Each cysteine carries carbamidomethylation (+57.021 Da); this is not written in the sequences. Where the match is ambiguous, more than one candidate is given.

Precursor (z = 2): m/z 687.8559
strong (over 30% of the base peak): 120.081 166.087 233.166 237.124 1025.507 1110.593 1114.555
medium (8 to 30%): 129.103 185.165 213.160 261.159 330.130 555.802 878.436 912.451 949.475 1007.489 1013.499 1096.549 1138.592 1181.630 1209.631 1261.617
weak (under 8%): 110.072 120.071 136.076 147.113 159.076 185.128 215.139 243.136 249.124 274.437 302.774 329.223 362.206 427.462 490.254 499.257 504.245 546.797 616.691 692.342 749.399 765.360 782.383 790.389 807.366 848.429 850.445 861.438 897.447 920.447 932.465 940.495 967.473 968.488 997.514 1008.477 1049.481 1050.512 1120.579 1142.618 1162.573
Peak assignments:
| m/z | ion |
|---|---|
| 166.087 | y1 |
| 237.124 | y2 |
| 749.399 | y7 |
| 912.451 | y8 |
| 1013.499 | y9 |
| 1114.555 | y10 |
| 1261.617 | y11 |
| 261.159 | b2 |
| 362.206 | b3 |
| 897.447 | b7 |
| 968.488 | b8 |
| 1025.507 | b9 |
| 1138.592 | b10 |
| 1209.631 | b11 |
| 1096.549 | y10-H2O |
| 1007.489 | b9-H2O |
| 1008.477 | b9-NH3 |
| 504.245 | b9-H2O^2 |
| 1120.579 | b10-H2O |
| 233.166 | a2 |
| 940.495 | a8 |
| 997.514 | a9 |
| 1110.593 | a10 |
| 1181.630 | a11 |
| 185.128 | int. LA |
| 249.124 | int. FT |
| 120.081 | imm. F |
| 136.076 | imm. Y |
Proposed sequence: IFTTYRDAGLAF
Certainty: 99%
Other possibilities: nothing close
Calculated mass: 1373.6980 Da | Precursor mass error: -0.5 ppm | Intensity explained: 75% | Bonds covered: 10 of 11 | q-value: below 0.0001 | Measured neutral mass: 1373.697 Da | Residues whose order the peaks leave open: R6-D7
Further peaks fit a co-eluting peptide: LVLELDGETVMR (2+), giving b2 213.160, y6 692.342, y7 807.366, y8 920.447, y10 1162.573

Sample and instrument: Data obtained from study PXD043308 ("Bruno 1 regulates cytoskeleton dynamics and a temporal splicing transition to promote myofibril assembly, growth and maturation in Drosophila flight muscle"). The material is from Drosophila melanogaster. Sample details: material: flight muscle. Proteins were cut into peptides with trypsin. Run on Q Exactive HF, fragmented with HCD.